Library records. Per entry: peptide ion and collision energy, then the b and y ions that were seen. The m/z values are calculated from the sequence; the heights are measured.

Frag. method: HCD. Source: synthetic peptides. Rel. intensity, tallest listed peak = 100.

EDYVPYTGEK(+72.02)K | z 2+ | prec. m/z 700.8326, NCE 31
{147.1128, 8} [y1],
{245.0768, 47} [b2],
{347.2289, 12} [y2],
{408.1401, 42} [b3],
{447.7320, 7} [y7(2+)],
{476.2715, 3} [y3],
{497.2662, 5} [y8(2+)],
{507.2086, 3} [b4],
{533.2930, 8} [y4],
{634.3406, 19} [y5],
{797.4039, 5} [y6],
{894.4567, 100} [y7],
{993.5251, 8} [y8],
{1254.5525, 1} [b10]

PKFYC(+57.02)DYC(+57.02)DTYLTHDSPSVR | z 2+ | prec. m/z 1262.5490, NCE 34
{175.1190, 28} [y1],
{274.1874, 3} [y2],
{458.2722, 31} [y4],
{545.3042, 100} [y5],
{660.3311, 26} [y6],
{797.3900, 44} [y7],
{898.4377, 54} [y8],
{1011.5218, 35} [y9],
{1174.5851, 16} [y10],
{1275.6328, 19} [y11],
{1390.6598, 8} [y12]

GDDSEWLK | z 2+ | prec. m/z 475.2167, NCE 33
{147.1128, 62} [y1],
{173.0557, 100} [b2],
{260.1969, 8} [y2],
{288.0826, 37} [b3],
{575.3188, 5} [y4],
{662.3508, 44} [y5],
{777.3777, 67} [y6]

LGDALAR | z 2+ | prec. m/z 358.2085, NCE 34
{171.1128, 2} [b2],
{175.1190, 100} [y1],
{246.1561, 5} [y2],
{273.1557, 5} [y5(2+)],
{359.2401, 76} [y3],
{430.2773, 6} [y4]

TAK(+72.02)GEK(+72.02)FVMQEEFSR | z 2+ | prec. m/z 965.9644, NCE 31
{173.0921, 14} [b2],
{175.1190, 83} [y1],
{262.1510, 32} [y2],
{373.2082, 88} [b3],
{409.2194, 19} [y3],
{430.2296, 6} [b4],
{538.2620, 61} [y4],
{559.2722, 3} [b5],
{667.3046, 28} [y5],
{697.3370, 4} [b11(2+)],
{795.3632, 9} [y6],
{835.3925, 12} [b13(2+)],
{879.9220, 6} [y13(2+)],
{906.4567, 14} [b7],
{926.4036, 100} [y7],
{1025.4720, 38} [y8],
{1172.5405, 65} [y9],
{1372.6566, 49} [y10],
{1501.6991, 34} [y11],
{1558.7206, 70} [y12],
{1758.8367, 7} [y13]

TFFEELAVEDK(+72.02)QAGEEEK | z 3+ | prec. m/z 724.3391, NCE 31
{147.1128, 100} [y1],
{249.1234, 23} [b2],
{276.1554, 30} [y2],
{296.1347, 2} [y5(2+)],
{396.1918, 6} [b3],
{405.1980, 9} [y3],
{495.7405, 3} [y8(2+)],
{525.2344, 15} [b4],
{534.2406, 4} [y4],
{591.2620, 39} [y5],
{617.7753, 7} [y10(2+)],
{654.2770, 26} [b5],
{662.2991, 61} [y6],
{691.3297, 10} [b11(2+)],
{702.8281, 7} [y12(2+)],
{767.3610, 6} [b6],
{790.3577, 36} [y7],
{838.3981, 10} [b7],
{937.4666, 16} [b8],
{948.4309, 3} [b16(2+)],
{990.4738, 22} [y8],
{1035.4811, 3} [y17(2+)],
{1066.5092, 9} [b9],
{1105.5007, 2} [y9],
{1234.5433, 4} [y10],
{1333.6118, 14} [y11],
{1404.6489, 6} [y12]

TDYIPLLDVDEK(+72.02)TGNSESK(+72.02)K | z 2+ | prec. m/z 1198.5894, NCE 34
{147.1128, 18} [y1],
{217.0819, 99} [b2],
{347.2289, 14} [y2],
{380.1452, 100} [b3],
{434.2609, 15} [y3],
{563.3035, 14} [y4],
{650.3356, 20} [y5],
{764.3785, 9} [y6],
{821.4000, 33} [y7],
{922.4476, 51} [y8],
{952.4784, 11} [y16(2+)],
{1122.5637, 34} [y9],
{1251.6063, 21} [y10],
{1366.6333, 44} [y11],
{1465.7017, 24} [y12],
{1575.7788, 31} [b13],
{1580.7286, 18} [y13],
{1903.9495, 28} [y16]

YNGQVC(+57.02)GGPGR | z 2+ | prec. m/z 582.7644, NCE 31
{175.1190, 10} [y1],
{222.1217, 1} [y5(2+)],
{232.1404, 4} [y2],
{278.1135, 36} [b2],
{302.1370, 3} [y6(2+)],
{329.1932, 17} [y3],
{335.1350, 24} [b3],
{351.6712, 3} [y7(2+)],
{386.2146, 13} [y4],
{415.7005, 1} [y8(2+)],
{443.2361, 50} [y5],
{463.1936, 6} [b4],
{562.2620, 3} [b5],
{603.2668, 100} [y6],
{702.3351, 70} [y7],
{722.2927, 1} [b6],
{779.3141, 1} [b7],
{830.3937, 21} [y8],
{887.4152, 68} [y9],
{1001.4581, 19} [y10]

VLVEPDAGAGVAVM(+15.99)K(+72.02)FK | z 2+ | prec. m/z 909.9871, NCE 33
{147.1128, 7} [y1],
{213.1598, 100} [b2],
{294.1812, 10} [y2],
{312.2282, 25} [b3],
{441.2708, 7} [b4],
{494.2973, 13} [y3],
{641.3290, 15} [y12(2+)],
{641.3327, 15} [y4],
{689.8554, 15} [y13(2+)],
{740.4011, 12} [y5],
{811.4382, 30} [y6],
{909.4677, 59} [b10],
{910.5067, 31} [y7],
{967.5281, 29} [y8],
{1038.5652, 9} [y9],
{1095.5867, 23} [y10],
{1166.6238, 16} [y11],
{1281.6508, 9} [y12],
{1378.7035, 54} [y13],
{1507.7461, 6} [y14],
{1606.8146, 2} [y15]